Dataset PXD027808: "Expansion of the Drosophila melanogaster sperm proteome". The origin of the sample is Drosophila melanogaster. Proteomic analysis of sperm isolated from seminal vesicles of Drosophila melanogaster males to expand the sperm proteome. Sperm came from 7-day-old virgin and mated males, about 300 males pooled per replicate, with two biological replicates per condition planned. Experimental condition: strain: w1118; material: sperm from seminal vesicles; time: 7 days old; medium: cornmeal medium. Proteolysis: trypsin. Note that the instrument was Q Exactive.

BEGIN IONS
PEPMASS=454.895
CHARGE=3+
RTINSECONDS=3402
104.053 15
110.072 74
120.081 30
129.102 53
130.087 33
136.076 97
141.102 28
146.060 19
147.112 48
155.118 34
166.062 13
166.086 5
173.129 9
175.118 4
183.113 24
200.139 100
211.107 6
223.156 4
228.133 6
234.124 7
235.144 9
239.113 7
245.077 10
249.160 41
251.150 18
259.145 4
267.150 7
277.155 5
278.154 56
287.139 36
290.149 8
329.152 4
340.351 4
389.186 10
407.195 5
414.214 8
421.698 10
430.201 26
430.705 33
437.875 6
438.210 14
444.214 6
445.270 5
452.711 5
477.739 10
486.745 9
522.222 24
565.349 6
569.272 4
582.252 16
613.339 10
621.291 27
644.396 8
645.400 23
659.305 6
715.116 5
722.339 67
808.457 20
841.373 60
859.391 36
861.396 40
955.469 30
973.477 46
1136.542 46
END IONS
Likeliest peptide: NIYIHTVDEMK (99%)
Molecular formula: C60H95N15O19S
Protein: Male fertility factor kl3 (kl-3, A8Y5B7)
Measured neutral mass: 1361.663 Da
Ion assignments:
imm M: 104.05
imm H: 110.07
y(1)-H2O: 129.10
y(1)-NH3: 130.09
imm Y: 136.08
y(1): 147.11
a(2): 200.14
b(2)-NH3: 211.11
int(IH-CO): 223.16
b(2): 228.13
int(HT): 239.11
int(DE): 245.08
int(IY-CO): 249.16
int(IH): 251.15
int(IY): 277.16
y(2): 278.15
y(3)-H2O: 389.19
y(3): 407.20
int(YIH): 414.21
y(7)²⁺: 430.20
y(8)-H2O²⁺: 477.74
y(8)²⁺: 486.75
y(4): 522.22
y(5): 621.29
y(6): 722.34
y(7): 859.39